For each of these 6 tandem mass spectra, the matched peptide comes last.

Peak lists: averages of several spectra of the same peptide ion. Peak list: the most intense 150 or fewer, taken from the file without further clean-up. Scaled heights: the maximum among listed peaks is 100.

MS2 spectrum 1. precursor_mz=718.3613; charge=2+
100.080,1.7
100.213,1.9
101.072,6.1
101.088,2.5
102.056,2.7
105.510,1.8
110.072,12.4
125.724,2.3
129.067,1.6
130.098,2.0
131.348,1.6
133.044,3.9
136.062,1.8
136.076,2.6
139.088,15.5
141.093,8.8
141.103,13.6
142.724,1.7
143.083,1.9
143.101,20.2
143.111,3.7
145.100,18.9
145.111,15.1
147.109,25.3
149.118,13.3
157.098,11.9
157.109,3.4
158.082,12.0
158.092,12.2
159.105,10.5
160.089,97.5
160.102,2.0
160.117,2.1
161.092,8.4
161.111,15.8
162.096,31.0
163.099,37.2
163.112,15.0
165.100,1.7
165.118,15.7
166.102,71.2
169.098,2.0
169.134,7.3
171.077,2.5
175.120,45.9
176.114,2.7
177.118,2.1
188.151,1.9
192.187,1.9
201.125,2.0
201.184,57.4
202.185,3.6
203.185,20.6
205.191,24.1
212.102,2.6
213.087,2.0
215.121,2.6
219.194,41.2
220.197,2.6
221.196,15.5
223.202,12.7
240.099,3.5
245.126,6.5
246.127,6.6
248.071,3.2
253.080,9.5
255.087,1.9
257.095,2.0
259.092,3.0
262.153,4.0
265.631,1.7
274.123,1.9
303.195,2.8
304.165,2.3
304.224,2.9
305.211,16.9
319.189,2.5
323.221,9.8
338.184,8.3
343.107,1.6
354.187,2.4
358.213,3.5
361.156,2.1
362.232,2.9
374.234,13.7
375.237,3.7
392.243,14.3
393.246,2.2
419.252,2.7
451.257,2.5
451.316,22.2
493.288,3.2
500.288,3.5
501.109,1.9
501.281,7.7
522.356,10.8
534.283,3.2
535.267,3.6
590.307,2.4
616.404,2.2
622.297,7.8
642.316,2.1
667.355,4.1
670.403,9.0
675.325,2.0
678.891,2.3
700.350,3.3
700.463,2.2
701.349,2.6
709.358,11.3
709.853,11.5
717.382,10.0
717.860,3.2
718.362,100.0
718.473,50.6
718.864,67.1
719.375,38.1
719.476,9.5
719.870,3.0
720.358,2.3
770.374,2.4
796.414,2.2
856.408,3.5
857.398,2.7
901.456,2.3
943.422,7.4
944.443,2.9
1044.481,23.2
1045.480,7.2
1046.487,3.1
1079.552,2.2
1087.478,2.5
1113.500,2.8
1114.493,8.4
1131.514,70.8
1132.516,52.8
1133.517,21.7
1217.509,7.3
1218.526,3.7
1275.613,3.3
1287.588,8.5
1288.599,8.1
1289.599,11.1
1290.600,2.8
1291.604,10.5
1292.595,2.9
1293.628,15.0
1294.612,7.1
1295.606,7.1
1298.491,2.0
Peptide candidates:
* [+304.2054]-STSSFSC[+57.0215]LSR 0.90
Chemical formula: C52[13C]7H98N17[15N]O21S | Cleavages seen: 8 of 9
Fragment annotation: immonium C(cam) at 133.044; y1-H2O at 157.109; y1-NH3 at 158.092; y1 at 175.120; y2-NH3 at 245.126; y2 at 262.153; intact tag at 305.211; y3-NH3 at 358.213; b1 at 392.243; b1 isotope at 393.246; b2 at 493.288; y4 at 535.267; y5 at 622.297; b4 at 667.355; p-H2O^2 at 709.358; p-NH3^2 at 709.853; p^2 at 718.362; p^2 isotope at 718.864; p^2 2nd isotope at 719.375; p^2 3rd isotope at 719.870; b5-H2O at 796.414; y7 at 856.408; y7 isotope at 857.398; b6 at 901.456; y8 at 943.422; y9 at 1044.481; y9 isotope at 1045.480; y9 2nd isotope at 1046.487

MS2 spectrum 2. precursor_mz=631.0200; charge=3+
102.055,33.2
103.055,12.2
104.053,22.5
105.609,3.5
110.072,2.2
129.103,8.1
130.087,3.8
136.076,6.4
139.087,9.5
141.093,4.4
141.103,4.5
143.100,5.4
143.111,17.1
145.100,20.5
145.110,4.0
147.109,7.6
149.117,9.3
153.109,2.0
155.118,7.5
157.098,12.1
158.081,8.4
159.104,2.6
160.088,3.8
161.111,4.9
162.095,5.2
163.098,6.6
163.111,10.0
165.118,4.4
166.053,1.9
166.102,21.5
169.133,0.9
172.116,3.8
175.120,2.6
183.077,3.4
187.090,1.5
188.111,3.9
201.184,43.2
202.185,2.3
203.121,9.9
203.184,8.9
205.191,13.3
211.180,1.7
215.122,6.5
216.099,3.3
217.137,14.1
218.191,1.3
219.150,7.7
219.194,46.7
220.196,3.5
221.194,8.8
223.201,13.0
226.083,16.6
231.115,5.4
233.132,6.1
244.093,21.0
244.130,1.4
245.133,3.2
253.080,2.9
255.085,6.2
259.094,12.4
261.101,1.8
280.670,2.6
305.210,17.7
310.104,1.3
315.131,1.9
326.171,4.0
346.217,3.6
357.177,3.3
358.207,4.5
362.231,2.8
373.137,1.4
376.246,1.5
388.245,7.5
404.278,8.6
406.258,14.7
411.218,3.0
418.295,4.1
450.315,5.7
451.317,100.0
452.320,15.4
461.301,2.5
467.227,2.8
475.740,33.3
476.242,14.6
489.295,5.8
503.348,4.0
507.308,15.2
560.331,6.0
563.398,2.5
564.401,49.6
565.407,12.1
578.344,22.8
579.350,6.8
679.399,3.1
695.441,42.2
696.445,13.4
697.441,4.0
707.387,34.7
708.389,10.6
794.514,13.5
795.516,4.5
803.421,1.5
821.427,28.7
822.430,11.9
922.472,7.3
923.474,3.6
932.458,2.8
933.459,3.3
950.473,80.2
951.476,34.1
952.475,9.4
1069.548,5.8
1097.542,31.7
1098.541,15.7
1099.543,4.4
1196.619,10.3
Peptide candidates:
* [+304.2054]-TTAENEFVMLK[+304.2054] 0.99
Chemical formula: C70[13C]14H139N19[15N]2O25S | Cleavages seen: 10 of 10
Fragment annotation: immonium E at 102.055; immonium M at 104.053; int VM-CO at 203.121; int EN-CO at 216.099; int ML-CO at 217.137; int EN-H2O at 226.083; int VM at 231.115; int EN at 244.093; int ML at 245.133; intact tag at 305.210; int AEN at 315.131; int ENE at 373.137; b1 at 406.258; y1 at 451.317; y1 isotope at 452.320; b2-H2O at 489.295; b2 at 507.308; b3-H2O at 560.331; y2 at 564.401; y2 isotope at 565.407; b3 at 578.344; b3 isotope at 579.350; a4 at 679.399; y3 at 695.441; y3 isotope at 696.445; y3 2nd isotope at 697.441; b4 at 707.387; b4 isotope at 708.389; y4 at 794.514; y4 isotope at 795.516; b5-H2O at 803.421; b5 at 821.427; b5 isotope at 822.430; a6 at 922.472; a6 isotope at 923.474; b6-H2O at 932.458; b6-H2O isotope at 933.459; b6 at 950.473; b6 isotope at 951.476; b6 2nd isotope at 952.475; a7 at 1069.548; b7 at 1097.542; b7 isotope at 1098.541; b7 2nd isotope at 1099.543; b8 at 1196.619

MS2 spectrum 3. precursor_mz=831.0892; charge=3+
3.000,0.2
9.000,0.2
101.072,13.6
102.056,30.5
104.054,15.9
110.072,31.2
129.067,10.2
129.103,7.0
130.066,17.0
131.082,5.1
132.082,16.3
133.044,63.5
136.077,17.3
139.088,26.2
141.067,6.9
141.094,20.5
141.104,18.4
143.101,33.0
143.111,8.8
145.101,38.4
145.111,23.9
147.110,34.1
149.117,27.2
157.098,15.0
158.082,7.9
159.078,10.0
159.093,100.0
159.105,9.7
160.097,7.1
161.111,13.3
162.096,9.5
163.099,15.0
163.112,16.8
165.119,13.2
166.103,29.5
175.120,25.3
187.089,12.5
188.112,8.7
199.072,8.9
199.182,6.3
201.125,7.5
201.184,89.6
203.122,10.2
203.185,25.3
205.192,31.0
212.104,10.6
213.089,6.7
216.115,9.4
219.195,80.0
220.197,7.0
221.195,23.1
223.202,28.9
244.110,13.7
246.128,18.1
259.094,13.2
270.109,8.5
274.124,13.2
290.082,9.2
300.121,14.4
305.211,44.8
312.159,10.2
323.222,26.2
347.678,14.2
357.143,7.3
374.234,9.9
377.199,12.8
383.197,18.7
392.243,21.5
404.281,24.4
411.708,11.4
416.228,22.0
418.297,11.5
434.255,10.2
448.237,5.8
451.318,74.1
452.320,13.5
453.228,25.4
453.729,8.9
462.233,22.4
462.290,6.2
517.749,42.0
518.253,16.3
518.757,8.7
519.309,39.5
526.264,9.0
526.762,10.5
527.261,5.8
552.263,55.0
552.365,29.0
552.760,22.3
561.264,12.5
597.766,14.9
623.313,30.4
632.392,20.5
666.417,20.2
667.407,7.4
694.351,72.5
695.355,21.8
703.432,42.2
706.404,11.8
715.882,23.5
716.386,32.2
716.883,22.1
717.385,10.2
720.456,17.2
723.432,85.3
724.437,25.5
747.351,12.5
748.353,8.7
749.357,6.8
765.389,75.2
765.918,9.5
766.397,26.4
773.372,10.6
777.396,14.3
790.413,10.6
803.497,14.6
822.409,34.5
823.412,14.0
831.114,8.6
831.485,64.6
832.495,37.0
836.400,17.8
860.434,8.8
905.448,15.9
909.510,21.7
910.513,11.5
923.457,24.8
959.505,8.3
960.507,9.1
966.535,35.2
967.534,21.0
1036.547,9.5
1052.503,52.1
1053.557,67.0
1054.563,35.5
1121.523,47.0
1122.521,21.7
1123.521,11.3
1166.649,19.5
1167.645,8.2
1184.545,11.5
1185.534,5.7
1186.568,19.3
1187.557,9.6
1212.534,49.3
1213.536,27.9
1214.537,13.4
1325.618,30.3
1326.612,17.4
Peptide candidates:
* [+304.2054]-SC[+57.0215]AAAGTEC[+57.0215]LISGWGNTK[+304.2054] 0.99
Chemical formula: C91[13C]14H171N29[15N]2O34S2 | Cleavages seen: 16 of 17
Fragment annotation: immonium E at 102.056; immonium C(cam) at 133.044; immonium W at 159.093; immonium W isotope at 160.097; intact tag at 305.211; b1 at 392.243; y1 at 451.318; y1 isotope at 452.320; y2 at 552.365; b3 at 623.313; y3 at 666.417; b4 at 694.351; b4 isotope at 695.355; y4-NH3 at 706.404; y4 at 723.432; y4 isotope at 724.437; b5 at 765.389; b5 isotope at 766.397; b6 at 822.409; b6 isotope at 823.412; b7-H2O at 905.448; y5 at 909.510; y5 isotope at 910.513; b7 at 923.457; y6 at 966.535; y6 isotope at 967.534; y7-NH3 at 1036.547; b8 at 1052.503; y7 at 1053.557; y7 isotope at 1054.563; y8 at 1166.649; y8 isotope at 1167.645; a9 at 1184.545; a9 isotope at 1185.534; b9 at 1212.534; b9 isotope at 1213.536; b9 2nd isotope at 1214.537; b10 at 1325.618; b10 isotope at 1326.612

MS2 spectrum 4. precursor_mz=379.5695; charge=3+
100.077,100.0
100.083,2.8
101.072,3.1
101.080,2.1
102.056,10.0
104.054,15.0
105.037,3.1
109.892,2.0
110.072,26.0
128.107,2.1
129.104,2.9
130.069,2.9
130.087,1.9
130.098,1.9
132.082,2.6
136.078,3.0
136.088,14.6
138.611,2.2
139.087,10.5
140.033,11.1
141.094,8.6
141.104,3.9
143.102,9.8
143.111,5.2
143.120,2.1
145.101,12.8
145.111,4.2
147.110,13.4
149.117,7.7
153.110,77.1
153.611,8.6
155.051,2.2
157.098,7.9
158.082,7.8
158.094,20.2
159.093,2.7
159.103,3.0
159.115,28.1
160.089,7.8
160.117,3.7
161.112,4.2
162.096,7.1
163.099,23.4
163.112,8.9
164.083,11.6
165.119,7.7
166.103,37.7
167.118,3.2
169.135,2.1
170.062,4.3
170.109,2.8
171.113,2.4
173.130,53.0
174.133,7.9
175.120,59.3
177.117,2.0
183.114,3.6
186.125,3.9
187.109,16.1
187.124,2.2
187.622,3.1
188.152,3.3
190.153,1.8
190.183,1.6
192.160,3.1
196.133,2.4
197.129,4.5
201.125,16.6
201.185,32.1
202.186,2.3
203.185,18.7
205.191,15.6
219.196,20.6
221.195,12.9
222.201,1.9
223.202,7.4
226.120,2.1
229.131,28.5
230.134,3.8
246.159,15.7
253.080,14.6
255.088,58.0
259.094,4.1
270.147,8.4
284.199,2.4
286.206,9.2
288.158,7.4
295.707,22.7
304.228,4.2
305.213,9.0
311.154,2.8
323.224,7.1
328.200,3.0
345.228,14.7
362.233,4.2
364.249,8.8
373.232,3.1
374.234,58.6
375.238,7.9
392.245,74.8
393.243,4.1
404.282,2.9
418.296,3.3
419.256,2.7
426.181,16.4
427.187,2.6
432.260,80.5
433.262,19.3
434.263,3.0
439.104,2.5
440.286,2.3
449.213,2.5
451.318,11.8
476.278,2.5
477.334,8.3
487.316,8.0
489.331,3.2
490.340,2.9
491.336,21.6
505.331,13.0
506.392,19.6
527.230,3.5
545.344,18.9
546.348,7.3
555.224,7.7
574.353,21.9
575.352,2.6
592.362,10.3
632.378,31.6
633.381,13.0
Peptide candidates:
* [+304.2054]-SISISVAR 0.99
Chemical formula: C42[13C]7H89N14[15N]O15 | Cleavages seen: 7 of 7
Fragment annotation: y1-NH3 at 158.094; y1 at 175.120; y2-NH3 at 229.131; y2-NH3 isotope at 230.134; y2 at 246.159; int SIS-H2O at 270.147; int SIS at 288.158; intact tag at 305.213; y3-NH3 at 328.200; y3 at 345.228; a1 at 364.249; y7^2 at 373.232; b1 at 392.245; b1 isotope at 393.243; y4 at 432.260; y4 isotope at 433.262; y4 2nd isotope at 434.263; a2 at 477.334; b2-H2O at 487.316; b2 at 505.331; y5 at 545.344; y5 isotope at 546.348; b3-H2O at 574.353; b3-H2O isotope at 575.352; b3 at 592.362; y6 at 632.378; y6 isotope at 633.381

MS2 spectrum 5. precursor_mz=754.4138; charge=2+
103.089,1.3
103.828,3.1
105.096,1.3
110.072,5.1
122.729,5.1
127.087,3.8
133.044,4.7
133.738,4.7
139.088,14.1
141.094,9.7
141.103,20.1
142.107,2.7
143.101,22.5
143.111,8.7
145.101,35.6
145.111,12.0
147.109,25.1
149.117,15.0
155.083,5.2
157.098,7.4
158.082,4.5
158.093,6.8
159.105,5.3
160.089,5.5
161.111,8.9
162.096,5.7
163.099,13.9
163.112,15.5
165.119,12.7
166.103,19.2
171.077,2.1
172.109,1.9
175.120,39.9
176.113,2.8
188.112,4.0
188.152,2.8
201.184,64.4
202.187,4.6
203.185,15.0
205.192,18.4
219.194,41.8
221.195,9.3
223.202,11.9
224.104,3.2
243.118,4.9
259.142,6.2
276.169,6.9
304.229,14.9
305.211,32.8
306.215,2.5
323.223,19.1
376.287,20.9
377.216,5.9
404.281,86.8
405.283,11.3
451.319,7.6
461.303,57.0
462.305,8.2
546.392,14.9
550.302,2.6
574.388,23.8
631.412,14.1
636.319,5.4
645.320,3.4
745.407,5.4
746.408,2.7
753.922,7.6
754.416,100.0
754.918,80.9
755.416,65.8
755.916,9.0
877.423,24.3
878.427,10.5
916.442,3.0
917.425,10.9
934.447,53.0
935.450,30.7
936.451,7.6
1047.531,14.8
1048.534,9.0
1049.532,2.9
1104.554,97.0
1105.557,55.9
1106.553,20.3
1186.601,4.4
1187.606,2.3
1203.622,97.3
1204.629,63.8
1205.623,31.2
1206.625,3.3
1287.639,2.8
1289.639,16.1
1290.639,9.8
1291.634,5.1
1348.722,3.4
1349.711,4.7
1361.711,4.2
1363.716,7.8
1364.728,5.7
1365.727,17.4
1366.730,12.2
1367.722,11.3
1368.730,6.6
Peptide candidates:
* [+304.2054]-VGIGPGSVC[+57.0215]TTR 0.99
Chemical formula: C56[13C]7H110N19[15N]O20S | Cleavages seen: 8 of 11
Fragment annotation: int GP-CO at 127.087; immonium C(cam) at 133.044; int GP at 155.083; y1-NH3 at 158.093; y1 at 175.120; y2-NH3 at 259.142; y2 at 276.169; intact tag at 305.211; intact tag isotope at 306.215; a1 at 376.287; y3 at 377.216; b1 at 404.281; b1 isotope at 405.283; b2 at 461.303; b2 isotope at 462.305; a3 at 546.392; b3 at 574.388; b4 at 631.412; y5 at 636.319; p-H2O^2 at 745.407; p^2 at 754.416; p^2 isotope at 754.918; p^2 2nd isotope at 755.416; p^2 3rd isotope at 755.916; y8 at 877.423; y8 isotope at 878.427; y9-H2O at 916.442; y9-NH3 at 917.425; y9 at 934.447; y9 isotope at 935.450; y9 2nd isotope at 936.451; y10 at 1047.531; y10 isotope at 1048.534; y10 2nd isotope at 1049.532; y11 at 1104.554; y11 isotope at 1105.557; y11 2nd isotope at 1106.553

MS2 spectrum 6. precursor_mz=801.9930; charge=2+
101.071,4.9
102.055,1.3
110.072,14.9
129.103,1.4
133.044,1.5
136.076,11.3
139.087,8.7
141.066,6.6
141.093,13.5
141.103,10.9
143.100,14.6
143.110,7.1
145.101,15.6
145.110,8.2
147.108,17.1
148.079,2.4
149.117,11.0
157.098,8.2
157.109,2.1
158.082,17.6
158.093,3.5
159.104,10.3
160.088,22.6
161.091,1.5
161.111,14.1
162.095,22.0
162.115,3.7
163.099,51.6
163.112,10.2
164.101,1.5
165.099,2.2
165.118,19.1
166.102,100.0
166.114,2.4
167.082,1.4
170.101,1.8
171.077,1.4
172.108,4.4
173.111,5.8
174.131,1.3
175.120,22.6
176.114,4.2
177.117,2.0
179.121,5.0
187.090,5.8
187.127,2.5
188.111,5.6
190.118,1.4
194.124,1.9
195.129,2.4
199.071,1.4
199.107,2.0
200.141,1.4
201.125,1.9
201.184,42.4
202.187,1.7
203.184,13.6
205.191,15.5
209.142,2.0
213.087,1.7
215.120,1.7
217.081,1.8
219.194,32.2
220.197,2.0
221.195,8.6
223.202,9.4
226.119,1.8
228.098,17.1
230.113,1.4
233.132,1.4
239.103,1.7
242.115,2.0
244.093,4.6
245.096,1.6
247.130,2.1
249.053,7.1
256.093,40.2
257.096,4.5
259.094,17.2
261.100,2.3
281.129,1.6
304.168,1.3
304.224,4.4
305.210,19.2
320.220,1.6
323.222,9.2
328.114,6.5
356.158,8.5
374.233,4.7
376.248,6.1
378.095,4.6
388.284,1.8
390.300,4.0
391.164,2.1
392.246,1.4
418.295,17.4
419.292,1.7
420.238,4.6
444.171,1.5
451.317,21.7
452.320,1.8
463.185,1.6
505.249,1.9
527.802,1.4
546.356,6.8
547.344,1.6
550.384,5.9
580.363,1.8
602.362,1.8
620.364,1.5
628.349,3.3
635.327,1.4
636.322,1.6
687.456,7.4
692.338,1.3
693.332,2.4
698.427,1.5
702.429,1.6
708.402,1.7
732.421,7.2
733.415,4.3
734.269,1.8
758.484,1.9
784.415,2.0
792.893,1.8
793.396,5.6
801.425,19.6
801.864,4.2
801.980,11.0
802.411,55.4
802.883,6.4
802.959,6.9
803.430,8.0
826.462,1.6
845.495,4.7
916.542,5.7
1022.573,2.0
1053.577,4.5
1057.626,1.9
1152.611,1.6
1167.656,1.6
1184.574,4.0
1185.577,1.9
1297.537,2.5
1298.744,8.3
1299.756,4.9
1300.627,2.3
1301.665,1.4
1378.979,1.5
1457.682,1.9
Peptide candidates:
* [+304.2054]-LQGEIAHVK[+304.2054] 0.90
Chemical formula: C58[13C]14H123N19[15N]2O19 | Cleavages seen: 7 of 8
Fragment annotation: immonium Q at 101.071; immonium E at 102.055; immonium H at 110.072; intact tag at 305.210; a1 at 390.300; b1 at 418.295; b1 isotope at 419.292; y1 at 451.317; y1 isotope at 452.320; b2 at 546.356; y2 at 550.384; y3 at 687.456; b4 at 732.421; b4 isotope at 733.415; y4 at 758.484; b5 at 845.495; b6 at 916.542; b7 at 1053.577; y7 at 1057.626; y8-H2O at 1167.656

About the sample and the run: The analysed material came from Escherichia coli. Fragmentation | HCD.